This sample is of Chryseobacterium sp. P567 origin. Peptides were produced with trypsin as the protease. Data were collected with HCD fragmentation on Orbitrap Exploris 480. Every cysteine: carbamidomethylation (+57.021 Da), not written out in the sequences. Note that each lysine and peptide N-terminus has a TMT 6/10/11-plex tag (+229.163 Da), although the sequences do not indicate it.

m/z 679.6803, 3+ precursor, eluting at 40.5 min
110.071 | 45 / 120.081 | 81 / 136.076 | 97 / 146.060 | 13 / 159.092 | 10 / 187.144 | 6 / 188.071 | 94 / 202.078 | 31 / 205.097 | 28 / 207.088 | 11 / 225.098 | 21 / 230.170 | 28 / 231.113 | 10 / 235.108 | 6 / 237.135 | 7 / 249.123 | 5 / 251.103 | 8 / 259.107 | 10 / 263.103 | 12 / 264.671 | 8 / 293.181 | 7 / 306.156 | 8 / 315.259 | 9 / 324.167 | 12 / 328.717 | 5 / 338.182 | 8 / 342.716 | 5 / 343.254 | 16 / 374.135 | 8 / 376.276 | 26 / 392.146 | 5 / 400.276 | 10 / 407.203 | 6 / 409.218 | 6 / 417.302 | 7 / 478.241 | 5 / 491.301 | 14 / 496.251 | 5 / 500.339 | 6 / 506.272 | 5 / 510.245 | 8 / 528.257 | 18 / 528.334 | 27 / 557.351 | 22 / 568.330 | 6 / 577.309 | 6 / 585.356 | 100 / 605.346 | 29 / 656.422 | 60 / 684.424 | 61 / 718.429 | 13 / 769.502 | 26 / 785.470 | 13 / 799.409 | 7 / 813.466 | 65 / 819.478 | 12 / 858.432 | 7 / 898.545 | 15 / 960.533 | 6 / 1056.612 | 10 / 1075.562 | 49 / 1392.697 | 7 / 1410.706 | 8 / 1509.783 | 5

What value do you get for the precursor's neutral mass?
2036.019 Da, the result of (m/z minus 1.00728) times 3.

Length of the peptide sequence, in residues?
Peptide length = 16 residues.

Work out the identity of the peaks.
y1 +W	205.097
y4 +HSV	528.257
y7 +ATV	799.409
b1 +I	343.254
b2 +G	400.276
b3 +Q	528.334
b4 +G	585.356
b5 +V	684.424
b6 +E	813.466
b7 +F	960.533
b8 +D	1075.562
b11 +YAT	1410.706
b12 +V	1509.783
y4-H2O	510.245
b4-NH3	568.330
b11-H2O	1392.697
b14-H2O^2+	858.432
a1	315.259
a3	500.339
a6	785.470
internal HS-H2O	207.088
internal HS	225.098
internal YA	235.108
internal VH	237.135
internal FD	263.103
internal VHS-H2O	306.156
internal VHS	324.167
internal TVH	338.182
internal EFD-H2O	374.135
internal EFD	392.146
internal ATVH	409.218
imm(H)	110.071
imm(F)	120.081
imm(Y)	136.076
imm(W)	159.092
cleaved tag	230.170

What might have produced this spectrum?
IGQGVEFDYATVHSVW (99%)

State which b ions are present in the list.
b1, b2, b3, b4, b5, b6, b7, b8, b11 and b12.

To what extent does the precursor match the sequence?
Calculated m/z 679.6808 implies an error of -0.8 ppm.

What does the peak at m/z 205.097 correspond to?
The ion at m/z 205.097 is y1, corresponding to the last residue (W), charge 1+.

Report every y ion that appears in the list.
y1, y4 and y7.